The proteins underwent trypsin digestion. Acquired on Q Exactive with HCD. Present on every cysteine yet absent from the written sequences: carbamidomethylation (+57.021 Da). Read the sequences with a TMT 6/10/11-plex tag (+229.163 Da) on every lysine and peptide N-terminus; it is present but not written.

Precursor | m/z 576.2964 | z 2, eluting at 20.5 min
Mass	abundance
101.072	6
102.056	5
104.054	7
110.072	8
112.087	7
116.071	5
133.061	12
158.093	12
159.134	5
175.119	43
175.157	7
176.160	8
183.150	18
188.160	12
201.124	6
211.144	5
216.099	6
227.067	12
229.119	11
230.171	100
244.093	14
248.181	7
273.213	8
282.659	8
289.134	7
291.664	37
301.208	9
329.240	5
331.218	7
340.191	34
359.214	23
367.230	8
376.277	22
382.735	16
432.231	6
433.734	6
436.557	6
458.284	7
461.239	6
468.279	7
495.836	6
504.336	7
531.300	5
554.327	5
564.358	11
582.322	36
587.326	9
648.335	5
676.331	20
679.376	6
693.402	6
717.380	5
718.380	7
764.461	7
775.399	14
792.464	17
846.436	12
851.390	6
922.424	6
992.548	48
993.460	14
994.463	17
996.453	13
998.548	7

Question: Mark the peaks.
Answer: 175.12 y1 +R | 851.39 y7 | 301.21 b1 +A | 461.24 b2 +C | 676.33 b4 +SQ | 775.40 b5 +V | 846.44 b6 +A | 158.09 y1-NH3 | 289.13 y2-NH3 | 273.21 a1 | 648.34 a4 | 101.07 immonium Q | 104.05 immonium M | 112.09 immonium R-NH3 | 230.17 tag ion

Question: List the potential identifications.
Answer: ACSQVAMR - near certain

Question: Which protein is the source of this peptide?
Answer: Malate dehydrogenase (MDH1, A0A669EX37), residues 163 to 170.

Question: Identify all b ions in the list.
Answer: b1, b2, b4, b5 and b6.

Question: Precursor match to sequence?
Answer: Using the theoretical m/z of 576.2968, one obtains an error of -0.6 ppm.